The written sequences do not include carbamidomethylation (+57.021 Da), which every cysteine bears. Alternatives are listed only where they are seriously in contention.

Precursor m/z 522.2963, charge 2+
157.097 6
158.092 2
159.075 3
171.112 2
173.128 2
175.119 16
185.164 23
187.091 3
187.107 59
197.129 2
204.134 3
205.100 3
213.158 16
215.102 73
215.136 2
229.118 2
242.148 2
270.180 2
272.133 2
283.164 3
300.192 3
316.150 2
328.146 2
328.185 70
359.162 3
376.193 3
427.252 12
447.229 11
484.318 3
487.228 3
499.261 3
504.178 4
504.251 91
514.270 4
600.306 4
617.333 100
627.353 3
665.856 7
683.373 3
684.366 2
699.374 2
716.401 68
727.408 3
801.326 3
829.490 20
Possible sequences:
1. N[Deamidated]VIVIGASNR (prob. 0.98)
PTMs: deamidation on N1
Elemental formula: C44H78N14O15
Precursor mass error: +0.9 ppm
Bond coverage: 7 of 9
Measured neutral mass: 1042.578 Da
Interpreted peaks:
617.33: y6
504.25: y5
215.10: b2
328.19: b3
716.40: y7
187.11: a2
185.16: internal VI-CO
829.49: y8
175.12: y1
213.16: internal VI
427.25: b4
447.23: y4
600.31: y6-NH3
376.19: y3
159.08: internal AS
487.23: y5-NH3
359.16: y3-NH3
300.19: a3
699.37: y7-NH3
270.18: internal VIG
158.09: y1-NH3
272.13: y2-NH3
242.15: internal IGA
171.11: internal IG

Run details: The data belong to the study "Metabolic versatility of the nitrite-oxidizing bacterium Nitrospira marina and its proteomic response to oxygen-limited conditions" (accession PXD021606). Taxonomy: Nitrospira marina Nb-295. Conditions of this sample: strain: Nb-295; material: cells. Cleavage enzyme: trypsin. MS/MS acquired on Q Exactive.